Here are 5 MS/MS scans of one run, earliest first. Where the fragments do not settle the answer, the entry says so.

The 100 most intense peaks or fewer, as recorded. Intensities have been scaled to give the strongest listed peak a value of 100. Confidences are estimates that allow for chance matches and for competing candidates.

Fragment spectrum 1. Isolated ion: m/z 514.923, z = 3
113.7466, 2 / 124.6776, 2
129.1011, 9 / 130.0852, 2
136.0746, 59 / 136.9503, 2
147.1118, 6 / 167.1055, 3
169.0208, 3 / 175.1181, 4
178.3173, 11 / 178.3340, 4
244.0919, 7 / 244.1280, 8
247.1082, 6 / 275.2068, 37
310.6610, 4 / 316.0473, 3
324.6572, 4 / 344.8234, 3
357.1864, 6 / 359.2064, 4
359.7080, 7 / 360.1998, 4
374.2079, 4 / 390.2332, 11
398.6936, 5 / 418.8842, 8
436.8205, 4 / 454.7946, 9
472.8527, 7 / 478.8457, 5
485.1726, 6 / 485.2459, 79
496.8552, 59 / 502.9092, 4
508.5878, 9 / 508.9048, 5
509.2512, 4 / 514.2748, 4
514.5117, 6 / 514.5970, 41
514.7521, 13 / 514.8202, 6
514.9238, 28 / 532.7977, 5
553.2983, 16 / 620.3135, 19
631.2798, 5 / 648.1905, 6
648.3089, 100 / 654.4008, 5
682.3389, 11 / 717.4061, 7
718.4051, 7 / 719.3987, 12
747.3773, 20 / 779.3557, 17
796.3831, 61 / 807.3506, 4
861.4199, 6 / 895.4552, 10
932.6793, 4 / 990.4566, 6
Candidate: RAEQYVNEYN[Deamidated]KK
How sure: confident
Not ruled out: none
Fragment ions:
129.1011	y1-18
130.0852	y1-17
136.0746	immonium Y
147.1118	y1
244.0919	int(NE)
244.1280	int(N[Deamidated]K)
275.2068	y2
324.6572	b5^2
357.1864	b3
390.2332	y3
398.6936	y6^2
485.2459	b4
509.2512	p-17^3
514.9238	p^3
553.2983	y4
620.3135	a5
631.2798	b5-17
648.3089	b5
682.3389	y5
747.3773	b6
779.3557	y6-17
796.3831	y6
861.4199	b7
895.4552	y7
990.4566	b8

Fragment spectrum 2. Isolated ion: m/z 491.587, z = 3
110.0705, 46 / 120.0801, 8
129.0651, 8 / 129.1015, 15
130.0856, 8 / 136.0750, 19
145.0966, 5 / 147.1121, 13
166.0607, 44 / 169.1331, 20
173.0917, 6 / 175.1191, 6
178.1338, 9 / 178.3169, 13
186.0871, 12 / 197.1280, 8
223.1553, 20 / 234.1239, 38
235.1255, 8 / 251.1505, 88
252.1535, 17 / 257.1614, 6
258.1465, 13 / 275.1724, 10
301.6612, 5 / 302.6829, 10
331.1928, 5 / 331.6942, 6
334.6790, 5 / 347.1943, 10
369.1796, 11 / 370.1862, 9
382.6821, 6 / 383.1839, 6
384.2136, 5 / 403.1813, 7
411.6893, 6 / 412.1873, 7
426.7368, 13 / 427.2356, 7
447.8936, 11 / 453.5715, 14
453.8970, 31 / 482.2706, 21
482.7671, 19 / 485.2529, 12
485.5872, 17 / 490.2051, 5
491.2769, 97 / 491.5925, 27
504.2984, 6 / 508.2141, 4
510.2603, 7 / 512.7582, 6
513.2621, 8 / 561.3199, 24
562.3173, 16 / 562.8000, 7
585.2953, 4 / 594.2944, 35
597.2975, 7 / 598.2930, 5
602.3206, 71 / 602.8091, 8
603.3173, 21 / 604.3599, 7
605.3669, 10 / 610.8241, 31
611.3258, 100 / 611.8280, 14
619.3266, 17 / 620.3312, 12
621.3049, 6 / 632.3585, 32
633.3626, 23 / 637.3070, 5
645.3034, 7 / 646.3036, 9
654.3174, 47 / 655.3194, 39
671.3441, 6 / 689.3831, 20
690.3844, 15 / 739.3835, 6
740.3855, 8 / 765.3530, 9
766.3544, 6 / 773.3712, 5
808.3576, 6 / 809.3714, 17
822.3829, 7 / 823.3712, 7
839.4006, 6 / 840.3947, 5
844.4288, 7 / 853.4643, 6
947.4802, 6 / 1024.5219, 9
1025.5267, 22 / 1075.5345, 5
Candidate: TRVFGAGQGSYAEK as its M+2 isotope
How sure: probable
Not ruled out: none
Fragment ions:
120.0801	immonium F
130.0856	y1-17
136.0750	immonium Y
147.1121	y1
258.1465	y2-18
347.1943	y3
382.6821	y7-18^2
383.1839	y7-17^2
411.6893	y8-17^2
412.1873	y8-17^2+i
485.2529	p-17^3
485.5872	p-17^3+i
504.2984	b4
510.2603	y4
561.3199	b5
597.2975	y5
598.2930	b12^2
604.3599	a6
605.3669	a6+i
632.3585	b6
633.3626	b6+i
654.3174	y6
655.3194	y6+i
689.3831	b7
690.3844	b7+i
765.3530	y7-17
766.3544	y7-17+i
822.3829	y8-17
839.4006	y8

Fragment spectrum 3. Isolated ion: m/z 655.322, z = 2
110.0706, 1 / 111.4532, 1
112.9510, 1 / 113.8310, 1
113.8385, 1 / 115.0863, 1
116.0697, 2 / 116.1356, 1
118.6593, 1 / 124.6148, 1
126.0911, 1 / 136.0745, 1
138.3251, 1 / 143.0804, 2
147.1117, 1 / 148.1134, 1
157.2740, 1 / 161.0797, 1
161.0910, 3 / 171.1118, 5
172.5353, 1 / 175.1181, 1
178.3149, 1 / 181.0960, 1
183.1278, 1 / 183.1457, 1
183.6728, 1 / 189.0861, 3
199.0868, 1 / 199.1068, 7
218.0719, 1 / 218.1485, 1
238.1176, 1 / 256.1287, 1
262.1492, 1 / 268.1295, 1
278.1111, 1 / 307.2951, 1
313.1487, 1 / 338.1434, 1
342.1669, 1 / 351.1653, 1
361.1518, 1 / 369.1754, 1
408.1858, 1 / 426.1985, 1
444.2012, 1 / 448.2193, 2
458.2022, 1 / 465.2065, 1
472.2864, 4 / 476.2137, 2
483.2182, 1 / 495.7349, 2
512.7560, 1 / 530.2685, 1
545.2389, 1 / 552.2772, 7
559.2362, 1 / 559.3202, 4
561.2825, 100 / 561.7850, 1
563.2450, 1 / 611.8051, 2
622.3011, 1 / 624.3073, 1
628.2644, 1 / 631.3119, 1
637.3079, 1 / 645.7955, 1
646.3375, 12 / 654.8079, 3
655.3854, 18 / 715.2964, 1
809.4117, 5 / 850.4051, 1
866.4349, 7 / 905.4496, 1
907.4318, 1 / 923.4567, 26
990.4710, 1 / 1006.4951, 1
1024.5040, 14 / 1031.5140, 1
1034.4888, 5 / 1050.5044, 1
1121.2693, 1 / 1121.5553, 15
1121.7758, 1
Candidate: STPTGGYSSPISR
How sure: confident
Not ruled out: none
Fragment ions:
136.0745	immonium Y
161.0910	a2
171.1118	int(TP-28)
175.1181	y1
181.0960	int(TP-18)
189.0861	b2
199.1068	int(TP)
238.1176	int(PTG-18)
256.1287	int(PTG)
262.1492	y2
268.1295	b3-18
278.1111	int(GGY)
313.1487	int(PTGG)
369.1754	b4-18
426.1985	b5-18
472.2864	y4
476.2137	int(PTGGY)
483.2182	b6-18
512.7560	y10^2
552.2772	y11-18^2
559.3202	y5
561.2825	y11^2
561.7850	y11^2+i
563.2450	int(PTGGYS)
611.8051	y12^2
809.4117	y7
866.4349	y8
905.4496	y9-18
923.4567	y9
1006.4951	y10-18
1024.5040	y10
1121.5553	y11

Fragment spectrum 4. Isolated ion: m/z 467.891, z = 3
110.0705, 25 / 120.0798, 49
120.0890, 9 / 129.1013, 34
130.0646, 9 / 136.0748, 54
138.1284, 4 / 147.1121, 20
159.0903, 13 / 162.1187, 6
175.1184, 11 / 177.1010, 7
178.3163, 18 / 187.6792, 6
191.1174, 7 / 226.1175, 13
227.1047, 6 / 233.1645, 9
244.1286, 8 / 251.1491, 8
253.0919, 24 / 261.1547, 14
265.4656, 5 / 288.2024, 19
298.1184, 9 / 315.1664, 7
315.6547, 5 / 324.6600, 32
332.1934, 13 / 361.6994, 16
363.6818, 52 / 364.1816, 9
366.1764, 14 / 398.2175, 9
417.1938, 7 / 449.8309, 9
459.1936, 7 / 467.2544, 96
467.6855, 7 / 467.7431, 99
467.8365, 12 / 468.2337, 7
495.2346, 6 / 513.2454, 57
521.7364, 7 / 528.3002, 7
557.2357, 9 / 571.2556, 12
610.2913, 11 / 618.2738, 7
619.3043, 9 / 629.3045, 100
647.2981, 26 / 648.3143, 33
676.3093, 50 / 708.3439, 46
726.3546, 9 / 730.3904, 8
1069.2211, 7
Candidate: FLHDYPE[Dehydrated]WANK
How sure: probable
Not ruled out: none
Fragment ions:
110.0705	immonium H
120.0798	immonium F
129.1013	y1-18
136.0748	immonium Y
147.1121	y1
159.0903	immonium W
233.1645	a2
244.1286	y2-17
251.1491	int(LH)
253.0919	int(HD)
261.1547	b2
298.1184	int(E[Dehydrated]W)
315.1664	y3-17
332.1934	y3
363.6818	y6^2
364.1816	y6^2+i
366.1764	int(LHD)
398.2175	b3
495.2346	b4-18
513.2454	b4
571.2556	b9^2
629.3045	y5
648.3143	a5
676.3093	b5
708.3439	y6-18
726.3546	y6

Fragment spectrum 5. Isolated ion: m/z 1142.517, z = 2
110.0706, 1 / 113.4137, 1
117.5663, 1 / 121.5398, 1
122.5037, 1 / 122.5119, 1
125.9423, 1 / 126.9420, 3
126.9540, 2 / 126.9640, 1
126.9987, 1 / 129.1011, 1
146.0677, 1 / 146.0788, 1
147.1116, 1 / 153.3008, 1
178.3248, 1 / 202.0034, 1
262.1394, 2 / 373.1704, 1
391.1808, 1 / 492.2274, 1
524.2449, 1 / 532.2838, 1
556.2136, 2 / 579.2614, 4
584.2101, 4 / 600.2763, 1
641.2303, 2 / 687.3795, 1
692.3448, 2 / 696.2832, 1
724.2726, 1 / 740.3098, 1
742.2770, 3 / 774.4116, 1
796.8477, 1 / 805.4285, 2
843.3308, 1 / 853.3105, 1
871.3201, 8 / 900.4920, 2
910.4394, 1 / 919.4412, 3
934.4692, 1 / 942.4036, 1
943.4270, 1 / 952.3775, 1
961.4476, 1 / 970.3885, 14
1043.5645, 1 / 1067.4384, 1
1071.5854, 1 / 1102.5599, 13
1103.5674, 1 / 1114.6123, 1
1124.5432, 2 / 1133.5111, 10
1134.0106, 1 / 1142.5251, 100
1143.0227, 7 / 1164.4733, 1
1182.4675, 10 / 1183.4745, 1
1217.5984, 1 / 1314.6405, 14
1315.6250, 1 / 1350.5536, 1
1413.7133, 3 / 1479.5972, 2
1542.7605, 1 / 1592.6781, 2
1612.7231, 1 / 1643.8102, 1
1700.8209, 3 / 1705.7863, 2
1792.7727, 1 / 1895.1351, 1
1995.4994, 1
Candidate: YN[Ammonia-loss]GEHGTEVPDPAELLSTEDK
How sure: likely
Not ruled out: none
Fragment ions:
110.0706	immonium H
129.1011	y1-18
147.1116	y1
262.1394	y2
373.1704	y3-18
391.1808	y3
492.2274	y4
556.2136	a5
579.2614	y5
584.2101	b5
641.2303	b6
692.3448	y6
724.2726	b7-18
740.3098	b14^2
742.2770	b7
796.8477	b15^2
805.4285	y7
843.3308	a8
853.3105	b8-18
871.3201	b8
910.4394	y17-18^2
919.4412	y17^2
934.4692	y8
952.3775	b9-18
970.3885	b9
1067.4384	b10
1102.5599	y10
1103.5674	y10+i
1133.5111	p-18^2
1134.0106	p-18^2+i
1182.4675	b11
1183.4745	b11+i
1217.5984	y11
1314.6405	y12
1350.5536	b13
1413.7133	y13
1479.5972	b14
1542.7605	y14
1592.6781	b15
1643.8102	y15
1700.8209	y16
1705.7863	b16

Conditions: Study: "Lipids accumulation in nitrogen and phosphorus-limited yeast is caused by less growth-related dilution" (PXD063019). Species listed for the study: Yarrowia lipolytica and Rhodotorula toruloides. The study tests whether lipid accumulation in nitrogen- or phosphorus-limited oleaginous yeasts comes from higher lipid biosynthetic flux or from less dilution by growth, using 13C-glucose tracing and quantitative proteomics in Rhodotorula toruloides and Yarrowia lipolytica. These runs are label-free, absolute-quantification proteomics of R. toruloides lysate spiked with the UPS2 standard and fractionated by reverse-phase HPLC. Proteolysis: trypsin. Fragmentation = HCD.